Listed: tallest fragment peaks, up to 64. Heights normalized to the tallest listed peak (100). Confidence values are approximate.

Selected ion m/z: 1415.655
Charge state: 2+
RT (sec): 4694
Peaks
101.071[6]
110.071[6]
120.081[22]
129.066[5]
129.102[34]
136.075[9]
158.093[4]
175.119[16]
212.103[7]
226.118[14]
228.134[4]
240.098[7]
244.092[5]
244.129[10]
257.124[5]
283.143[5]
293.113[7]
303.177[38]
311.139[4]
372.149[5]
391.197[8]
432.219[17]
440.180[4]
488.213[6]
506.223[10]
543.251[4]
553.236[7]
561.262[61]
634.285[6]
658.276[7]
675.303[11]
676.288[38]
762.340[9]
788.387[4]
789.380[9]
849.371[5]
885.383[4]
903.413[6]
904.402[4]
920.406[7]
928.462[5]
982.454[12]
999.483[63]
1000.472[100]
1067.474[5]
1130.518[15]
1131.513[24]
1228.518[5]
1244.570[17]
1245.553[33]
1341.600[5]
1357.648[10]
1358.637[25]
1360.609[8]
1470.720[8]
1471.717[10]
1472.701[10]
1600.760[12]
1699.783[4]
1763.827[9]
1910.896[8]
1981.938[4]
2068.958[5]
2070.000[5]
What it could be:
1. FN(deam)KDQQSAFYEILNMPNLN(deam)EEQR, 0.75
2. FN(deam)KDQQSAFYEILNMPN(deam)LNEEQR, 0.20
From protein: Immunoglobulin G-binding protein A (spa, P38507)
Measured neutral mass: 2829.295 Da
Ion assignments, assuming the first: imm(Q) = 101.071, imm(F) = 120.081, imm(Y) = 136.075, y1-NH3 = 158.093, y1 = 175.119, PN internal = 212.103, LN internal = 228.134, DQ internal = 244.092, N(deam)K internal = 244.129, QQ internal = 257.124, FY-CO internal = 283.143, YE internal = 293.113, y2 = 303.177, FY internal = 311.139, DQQ internal = 372.149, b3 = 391.197, y3 = 432.219, FYE internal = 440.180, b4-H2O = 488.213, b4 = 506.223, y4-H2O = 543.251, y4 = 561.262, b5 = 634.285, y5-H2O = 658.276, y5 = 676.288, b6 = 762.340, y6 = 789.380, b7 = 849.371, y7 = 903.413, b8 = 920.406, y8-H2O = 982.454, y8 = 1000.472, b9 = 1067.474, y9 = 1131.513, y10-NH3 = 1228.518, y10 = 1245.553, y11 = 1358.637, y12 = 1471.717, y13 = 1600.760, b14 = 1699.783, y14 = 1763.827, y15 = 1910.896, y16 = 1981.938, y17 = 2068.958

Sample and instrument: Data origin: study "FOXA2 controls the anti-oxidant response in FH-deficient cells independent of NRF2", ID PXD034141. Organism(s): Mus musculus. Recorded for this sample: strain: Fh1-/- clone 1 cell line; material: cells; genotype: Fh1 knockout; treatment: normal IgG pull-down; time: 48 hours culture; extract: RIME immunoprecipitation, on-bead tryptic digest. Digest: trypsin. The fragmentation method was HCD, and the measurements were made on Q Exactive HF.